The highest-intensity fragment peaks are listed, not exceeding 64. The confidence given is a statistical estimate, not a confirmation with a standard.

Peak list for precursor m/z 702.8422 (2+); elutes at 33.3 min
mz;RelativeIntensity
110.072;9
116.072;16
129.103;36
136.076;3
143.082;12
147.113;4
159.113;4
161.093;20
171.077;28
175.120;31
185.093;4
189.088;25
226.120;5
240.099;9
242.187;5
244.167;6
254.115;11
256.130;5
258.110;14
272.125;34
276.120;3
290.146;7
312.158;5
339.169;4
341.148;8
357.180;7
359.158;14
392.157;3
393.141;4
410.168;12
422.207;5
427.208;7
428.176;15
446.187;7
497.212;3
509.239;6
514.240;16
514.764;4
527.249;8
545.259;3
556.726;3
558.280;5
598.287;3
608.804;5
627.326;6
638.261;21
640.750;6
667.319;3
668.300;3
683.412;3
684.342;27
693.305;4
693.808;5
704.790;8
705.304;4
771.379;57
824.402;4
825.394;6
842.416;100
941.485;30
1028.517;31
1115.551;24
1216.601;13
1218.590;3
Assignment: STTSSVASGLSHDR, probability 99%
Modifications: none
Elemental formula: C55H93N19O24
Theoretical neutral mass: 1403.6641 Da
Mass error: +4.1 ppm
Intensity explained: 64%
Backbone bonds with an ion: 11 of 13
Protein: Uncharacterized protein (CAALFM_C111200WA, A0A1D8PF42)
Location: 168-181
Peak identities: immonium H = 110.072 | a2 = 161.093 | b2-H2O = 171.077 | y1 = 175.120 | b2 = 189.088 | int TSS-H2O = 258.110 | b3-H2O = 272.125 | int TSS = 276.120 | y2 = 290.146 | b4-H2O = 359.158 | y3 = 427.208 | b5-H2O = 446.187 | y4-NH3 = 497.212 | y4 = 514.240 | y10^2+ = 514.764 | b6-H2O = 545.259 | y12^2+ = 608.804 | y5 = 627.326 | y6-NH3 = 667.319 | y6 = 684.342 | y7 = 771.379 | y8-H2O = 824.402 | y8-NH3 = 825.394 | y8 = 842.416 | y9 = 941.485 | y10 = 1028.517 | y12 = 1216.601

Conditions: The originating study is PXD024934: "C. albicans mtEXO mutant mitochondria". organism=Candida albicans. Recorded for this sample: material: isolated mitochondria; extract: FASP trypsin digest. The digesting enzyme was trypsin. Instrument: LTQ Orbitrap Elite, HCD.